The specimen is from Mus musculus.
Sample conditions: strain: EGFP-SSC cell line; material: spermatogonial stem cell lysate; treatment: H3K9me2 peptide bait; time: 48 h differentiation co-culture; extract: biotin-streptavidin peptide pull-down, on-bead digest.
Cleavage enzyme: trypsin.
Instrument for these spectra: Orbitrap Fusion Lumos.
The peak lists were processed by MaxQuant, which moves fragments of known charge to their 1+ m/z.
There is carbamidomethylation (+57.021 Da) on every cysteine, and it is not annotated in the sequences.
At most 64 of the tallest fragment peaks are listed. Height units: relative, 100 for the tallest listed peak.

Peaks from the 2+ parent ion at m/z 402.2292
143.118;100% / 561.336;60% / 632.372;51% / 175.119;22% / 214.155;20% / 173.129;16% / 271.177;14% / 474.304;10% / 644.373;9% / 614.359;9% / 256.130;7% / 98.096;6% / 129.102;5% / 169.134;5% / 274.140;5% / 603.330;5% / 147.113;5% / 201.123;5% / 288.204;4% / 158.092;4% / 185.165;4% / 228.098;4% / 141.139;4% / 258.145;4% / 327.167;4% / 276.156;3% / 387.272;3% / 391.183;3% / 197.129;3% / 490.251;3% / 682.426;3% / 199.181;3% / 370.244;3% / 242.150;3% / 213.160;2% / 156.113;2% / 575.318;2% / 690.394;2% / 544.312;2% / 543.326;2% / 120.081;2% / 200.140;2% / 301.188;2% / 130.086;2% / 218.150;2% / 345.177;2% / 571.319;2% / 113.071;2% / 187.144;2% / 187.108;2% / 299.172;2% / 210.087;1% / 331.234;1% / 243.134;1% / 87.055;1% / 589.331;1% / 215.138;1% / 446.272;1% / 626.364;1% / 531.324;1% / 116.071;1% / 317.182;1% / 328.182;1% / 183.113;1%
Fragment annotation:
147.113,y1 +K
276.156,y2 +E
391.183,y3 +D
490.251,y4 +V
603.330,y5 +L
201.123,b2 +SL
129.102,y1-H2O
130.086,y1-NH3
258.145,y2-H2O
183.113,b2-H2O
173.129,a2
Plausible peptides:
- SLLVDEK | 90%
Explained intensity: 11%; Bond coverage: 5 of 6; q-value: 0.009; Protein: N-acetyltransferase ESCO2 (Esco2, Q8CIB9)